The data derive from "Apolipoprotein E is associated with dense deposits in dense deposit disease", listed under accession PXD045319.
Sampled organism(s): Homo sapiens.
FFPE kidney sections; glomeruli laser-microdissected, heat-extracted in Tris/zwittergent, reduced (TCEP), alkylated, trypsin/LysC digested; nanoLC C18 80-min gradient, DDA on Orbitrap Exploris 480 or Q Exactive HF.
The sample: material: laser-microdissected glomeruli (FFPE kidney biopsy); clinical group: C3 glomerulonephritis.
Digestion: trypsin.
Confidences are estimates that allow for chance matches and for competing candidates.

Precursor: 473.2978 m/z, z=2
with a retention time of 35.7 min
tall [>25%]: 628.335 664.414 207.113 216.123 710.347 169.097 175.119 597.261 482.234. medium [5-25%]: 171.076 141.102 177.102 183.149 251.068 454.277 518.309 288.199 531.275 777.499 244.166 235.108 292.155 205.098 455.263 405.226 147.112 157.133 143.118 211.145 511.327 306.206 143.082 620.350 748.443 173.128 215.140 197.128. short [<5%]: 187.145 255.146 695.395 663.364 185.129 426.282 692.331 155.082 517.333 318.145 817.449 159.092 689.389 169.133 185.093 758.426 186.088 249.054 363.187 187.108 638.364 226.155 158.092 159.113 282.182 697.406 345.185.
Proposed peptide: APLPLGHIK, probability 95%
Modified residues: none | Formula: C45H76N12O10 | Precursor error: +0.3 ppm | Matched intensity: 23% | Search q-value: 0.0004
Peak identities: a2 141.102; y1 147.112; b2 169.097; b3 282.182; int PLGH 405.226; y4 454.277; int PLGHI 518.309; y6 664.414; y7 777.499